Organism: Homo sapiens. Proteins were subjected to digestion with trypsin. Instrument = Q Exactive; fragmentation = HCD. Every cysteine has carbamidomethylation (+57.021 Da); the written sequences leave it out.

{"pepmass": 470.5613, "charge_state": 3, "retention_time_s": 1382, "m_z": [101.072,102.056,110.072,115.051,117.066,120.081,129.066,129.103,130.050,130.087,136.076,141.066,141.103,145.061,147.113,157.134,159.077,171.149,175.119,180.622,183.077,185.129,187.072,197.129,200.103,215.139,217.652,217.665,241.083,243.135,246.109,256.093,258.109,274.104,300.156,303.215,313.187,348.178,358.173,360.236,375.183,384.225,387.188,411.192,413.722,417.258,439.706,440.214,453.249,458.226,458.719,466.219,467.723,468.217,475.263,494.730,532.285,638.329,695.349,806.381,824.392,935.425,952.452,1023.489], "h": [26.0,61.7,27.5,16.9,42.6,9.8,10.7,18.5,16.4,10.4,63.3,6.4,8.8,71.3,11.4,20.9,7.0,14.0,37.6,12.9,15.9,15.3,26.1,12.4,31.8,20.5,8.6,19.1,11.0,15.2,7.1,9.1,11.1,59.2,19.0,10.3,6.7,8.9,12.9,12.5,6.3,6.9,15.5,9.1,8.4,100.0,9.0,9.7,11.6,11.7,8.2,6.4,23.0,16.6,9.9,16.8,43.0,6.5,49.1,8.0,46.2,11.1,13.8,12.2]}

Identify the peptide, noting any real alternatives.
- SGELAQEYDK(+114.04)R, 0.99

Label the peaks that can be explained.
417.258,y2
145.061,b2
136.076,immonium Y
102.056,immonium E
274.104,b3
695.349,y4
824.392,y5
532.285,y3
117.066,a2
175.119,y1
200.103,internal-AQ
187.072,internal-GE
101.072,immonium Q
467.723,y6-H2O^2
157.134,internal-LA-CO
215.139,internal-EL-CO
300.156,internal-GEL
468.217,y6-NH3^2
387.188,b4
185.129,internal-LA
243.135,internal-EL
952.452,y6
358.173,internal-DK(+114.04)
1023.489,y7
458.226,b5
258.109,internal-QE
935.425,y6-NH3
440.214,b5-H2O
256.093,b3-H2O
348.178,y4^2
806.381,y5-H2O
246.109,a3
159.077,internal-GE-CO
313.187,internal-LAQ

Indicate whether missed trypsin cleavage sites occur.
Zero.

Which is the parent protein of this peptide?
Structural maintenance of chromosomes protein 1A (SMC1A, Q14683), residues 161 to 171.

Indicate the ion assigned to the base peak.
m/z 417.258 is due to y2, that is, the last 2 residues (KR), charge 1+.

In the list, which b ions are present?
b2, b3, b4 and b5.